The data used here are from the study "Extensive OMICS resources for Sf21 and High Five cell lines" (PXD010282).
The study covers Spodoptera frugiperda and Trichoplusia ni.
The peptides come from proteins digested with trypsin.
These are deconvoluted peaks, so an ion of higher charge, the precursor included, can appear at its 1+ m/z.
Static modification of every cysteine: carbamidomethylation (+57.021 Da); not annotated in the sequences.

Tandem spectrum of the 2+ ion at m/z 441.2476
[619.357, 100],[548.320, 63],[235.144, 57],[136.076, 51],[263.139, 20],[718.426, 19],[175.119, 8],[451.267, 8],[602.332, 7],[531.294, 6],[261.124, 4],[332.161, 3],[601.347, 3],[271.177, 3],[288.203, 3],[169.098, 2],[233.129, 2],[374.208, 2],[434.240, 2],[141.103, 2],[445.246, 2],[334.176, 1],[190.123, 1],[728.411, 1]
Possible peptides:
  YVAPYLR, probability 99%
Chemical formula: C43H64N10O10 | Error: -0.0 ppm | Explained intensity: 99% | Species: Trichoplusia ni | Order not shown by the fragments: none
Fragment annotation: 136.076 (imm(Y)) | 141.103 (int(AP-CO)) | 169.098 (int(AP)) | 175.119 (y1+) | 233.129 (int(PY-CO)) | 235.144 (a2+) | 261.124 (int(PY)) | 263.139 (b2+) | 271.177 (y2-NH3+) | 288.203 (y2+) | 332.161 (int(APY)) | 334.176 (b3+) | 374.208 (int(PYL)) | 434.240 (y3-NH3+) | 445.246 (int(APYL)) | 451.267 (y3+) | 531.294 (y4-NH3+) | 548.320 (y4+) | 602.332 (y5-NH3+) | 619.357 (y5+) | 718.426 (y6+)